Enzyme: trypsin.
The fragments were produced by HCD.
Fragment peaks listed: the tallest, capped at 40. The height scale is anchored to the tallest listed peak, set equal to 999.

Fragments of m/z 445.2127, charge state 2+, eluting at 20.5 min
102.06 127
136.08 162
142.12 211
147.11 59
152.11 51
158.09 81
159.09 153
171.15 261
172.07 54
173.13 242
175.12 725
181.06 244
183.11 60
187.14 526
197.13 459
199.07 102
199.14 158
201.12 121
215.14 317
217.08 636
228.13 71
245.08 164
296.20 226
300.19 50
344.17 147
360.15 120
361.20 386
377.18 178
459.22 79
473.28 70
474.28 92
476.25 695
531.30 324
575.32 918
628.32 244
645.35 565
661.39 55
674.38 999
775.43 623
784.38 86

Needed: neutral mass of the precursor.
888.411 Da. Working: subtract the proton mass 1.00728 from the m/z, then multiply by 2.

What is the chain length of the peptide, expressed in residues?
Its length is 7 residues.

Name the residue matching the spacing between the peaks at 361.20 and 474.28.
With a residue mass of 113.08, leucine or isoleucine (L/I) matches the gap of 113.08.

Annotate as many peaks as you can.
y1 175.12 | y2 361.20 | y3 474.28 | y4 531.30 | y5 645.35 | b2 245.08 | y1-NH3 158.09 | y2-NH3 344.17 | y5-NH3 628.32 | a2 217.08 | imm E 102.06 | imm W 159.09

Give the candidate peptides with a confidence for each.
DENGIWR 99%

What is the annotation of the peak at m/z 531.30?
Assignment for m/z 531.30: y4, i.e. the last 4 residues (GIWR), charge 1+.

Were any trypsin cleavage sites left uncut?
Zero missed sites.

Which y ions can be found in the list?
y1, y2, y3, y4 and y5.